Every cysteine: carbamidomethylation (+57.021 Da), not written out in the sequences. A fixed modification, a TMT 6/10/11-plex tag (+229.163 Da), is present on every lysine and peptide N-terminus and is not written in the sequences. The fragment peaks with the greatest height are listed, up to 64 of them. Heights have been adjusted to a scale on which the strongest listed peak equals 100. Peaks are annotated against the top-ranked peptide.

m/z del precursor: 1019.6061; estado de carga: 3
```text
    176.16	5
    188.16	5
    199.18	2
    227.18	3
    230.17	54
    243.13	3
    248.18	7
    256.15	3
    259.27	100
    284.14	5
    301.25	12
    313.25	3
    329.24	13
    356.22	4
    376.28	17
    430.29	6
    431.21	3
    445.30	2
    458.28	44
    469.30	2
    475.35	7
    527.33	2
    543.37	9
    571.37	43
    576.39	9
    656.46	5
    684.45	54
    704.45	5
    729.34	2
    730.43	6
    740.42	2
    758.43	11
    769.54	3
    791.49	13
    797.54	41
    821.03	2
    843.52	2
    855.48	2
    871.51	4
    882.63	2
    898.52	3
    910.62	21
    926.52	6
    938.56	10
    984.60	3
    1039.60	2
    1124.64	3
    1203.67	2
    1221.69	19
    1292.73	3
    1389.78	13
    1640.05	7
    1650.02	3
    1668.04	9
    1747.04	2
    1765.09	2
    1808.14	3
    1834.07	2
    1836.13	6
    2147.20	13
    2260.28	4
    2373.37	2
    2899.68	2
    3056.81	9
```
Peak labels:
b4 684.45
tag ion 230.17
b2 458.28
b3 571.37
b5 797.54
b6 910.62
y8 1221.69
y1 376.28
y15 2147.20
y5 791.49
b1 329.24
y10 1389.78
a1 301.25
int. PSESK 758.43
y6 938.56
a3 543.37
y3 576.39
prec 3056.81
b11 1668.04
y2 475.35
a11 1640.05
b13 1836.13
a2 430.29
a4 656.46
int. PW 284.14
y4 704.45
y16 2260.28
int. EII 356.22
int. PW-CO 256.15
a5 769.54
y7 1124.64
a13 1808.14
int. PWF 431.21
int. II 227.18
y9 1292.73
b11-H2O 1650.02
int. EI 243.13
y12 1834.07
b12 1765.09
y11 1747.04
y17 2373.37
int. SK 445.30
int. PSESKP 855.48
a6 882.63
int. II-CO 199.18
int. EIII 469.30
y8-H2O 1203.67
Best hit: VEIIILPSESKPAPWFSQTVK
Est. probability: 0.99
Mods: only the fixed ones
Bond coverage: 18 of 20
Source protein: Uncharacterized protein YtxO (ytxO, P46916)
Residues the ladder does not order: P7-E9

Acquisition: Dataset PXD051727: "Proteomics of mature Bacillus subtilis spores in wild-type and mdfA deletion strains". The sample was taken from Bacillus subtilis PY79. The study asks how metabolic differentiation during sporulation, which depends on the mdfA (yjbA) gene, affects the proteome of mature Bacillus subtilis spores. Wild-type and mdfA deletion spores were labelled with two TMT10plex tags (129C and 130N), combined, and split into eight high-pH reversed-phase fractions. Sample conditions: strain: PY79; material: mature spores; extract: high pH reversed-phase peptide fraction; fraction: 8. Digestion enzyme: trypsin. Data acquired on Orbitrap Fusion.